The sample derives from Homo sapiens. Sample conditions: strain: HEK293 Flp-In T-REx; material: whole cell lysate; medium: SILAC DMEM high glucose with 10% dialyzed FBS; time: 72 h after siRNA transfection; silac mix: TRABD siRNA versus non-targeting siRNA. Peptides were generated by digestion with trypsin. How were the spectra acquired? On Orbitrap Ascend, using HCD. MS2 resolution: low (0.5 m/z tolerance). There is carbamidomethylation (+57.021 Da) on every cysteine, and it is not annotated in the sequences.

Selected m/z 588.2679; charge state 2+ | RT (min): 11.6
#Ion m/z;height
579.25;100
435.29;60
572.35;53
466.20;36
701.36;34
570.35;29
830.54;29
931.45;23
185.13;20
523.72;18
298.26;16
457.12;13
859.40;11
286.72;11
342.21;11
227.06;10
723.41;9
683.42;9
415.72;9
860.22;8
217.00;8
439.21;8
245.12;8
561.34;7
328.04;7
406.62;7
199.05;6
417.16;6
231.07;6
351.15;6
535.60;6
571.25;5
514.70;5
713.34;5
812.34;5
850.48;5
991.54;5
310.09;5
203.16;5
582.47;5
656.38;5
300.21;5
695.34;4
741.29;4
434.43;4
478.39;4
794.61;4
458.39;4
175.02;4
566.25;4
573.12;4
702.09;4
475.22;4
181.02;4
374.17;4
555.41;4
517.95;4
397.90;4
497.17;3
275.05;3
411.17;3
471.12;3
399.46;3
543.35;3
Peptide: EDTEEHHLR[Label:13C(6)15N(4)]
Probability correct: 0.99
Molecular formula: C41[13C]6H72N12[15N]4O19 | Monoisotopic mass: 1174.5242 Da | Precursor mass error: -2.5 ppm | Intensity explained: 70% | Backbone bonds with an ion: 8 of 8 | Residues whose order the peaks leave open: none
Peak assignments:
185.13  y1+
217.00  a2+
227.06  b2-H2O+
245.12  b2+
286.72  y4++
298.26  y2+
328.04  b3-H2O+
342.21  y5-H2O++
415.72  y6++
435.29  y3+
457.12  b4-H2O+
466.20  y7++
475.22  b4+
523.72  y8++
555.41  y4-NH3+
572.35  y4+
579.25  parent-H2O++
683.42  y5-H2O+
701.36  y5+
723.41  b6-H2O+
741.29  b6+
812.34  y6-H2O+
830.54  y6+
931.45  y7+
991.54  b8+